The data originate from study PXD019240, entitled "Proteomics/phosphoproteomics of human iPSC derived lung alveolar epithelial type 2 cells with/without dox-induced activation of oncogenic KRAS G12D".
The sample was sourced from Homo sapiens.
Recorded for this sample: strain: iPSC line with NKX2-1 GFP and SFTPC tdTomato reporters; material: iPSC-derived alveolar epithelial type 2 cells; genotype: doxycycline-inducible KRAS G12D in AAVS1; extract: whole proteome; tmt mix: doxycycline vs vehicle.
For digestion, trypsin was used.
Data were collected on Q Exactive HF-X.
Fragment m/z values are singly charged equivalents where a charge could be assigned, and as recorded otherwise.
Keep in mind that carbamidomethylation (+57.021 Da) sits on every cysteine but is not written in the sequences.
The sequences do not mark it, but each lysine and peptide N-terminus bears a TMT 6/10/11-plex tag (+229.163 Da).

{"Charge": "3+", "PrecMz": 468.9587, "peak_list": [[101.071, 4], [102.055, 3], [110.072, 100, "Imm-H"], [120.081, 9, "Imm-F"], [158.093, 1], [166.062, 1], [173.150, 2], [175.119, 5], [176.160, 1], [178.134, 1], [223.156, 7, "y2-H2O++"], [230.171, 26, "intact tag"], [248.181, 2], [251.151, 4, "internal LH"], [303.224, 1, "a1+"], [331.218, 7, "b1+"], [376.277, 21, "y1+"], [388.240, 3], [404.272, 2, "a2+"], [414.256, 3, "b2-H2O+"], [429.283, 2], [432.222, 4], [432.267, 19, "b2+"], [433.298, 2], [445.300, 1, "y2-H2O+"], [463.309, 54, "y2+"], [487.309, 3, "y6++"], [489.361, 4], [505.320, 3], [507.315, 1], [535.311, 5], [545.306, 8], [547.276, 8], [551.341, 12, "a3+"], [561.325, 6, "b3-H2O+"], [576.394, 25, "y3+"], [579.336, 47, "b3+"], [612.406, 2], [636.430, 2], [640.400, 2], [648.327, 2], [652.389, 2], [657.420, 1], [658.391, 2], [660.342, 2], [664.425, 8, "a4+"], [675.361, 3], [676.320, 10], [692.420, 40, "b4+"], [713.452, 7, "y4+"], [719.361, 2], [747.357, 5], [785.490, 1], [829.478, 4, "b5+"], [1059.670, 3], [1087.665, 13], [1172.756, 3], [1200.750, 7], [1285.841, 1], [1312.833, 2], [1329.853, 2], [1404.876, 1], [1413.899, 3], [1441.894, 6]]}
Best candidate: TTFLHISK
Conf.: secure, 99%
Mods: only the fixed ones; Monoisotopic mass: 1403.8542 Da; Precursor error: +0.0 ppm; Intensity explained: 75%; Bond coverage: 7 of 7; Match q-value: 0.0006; From protein: 1-acyl-sn-glycerol-3-phosphate acyltransferase beta (AGPAT2, O15120); Position in protein: 254-261; Neutral mass: 1403.854 Da; Order taken from the database: none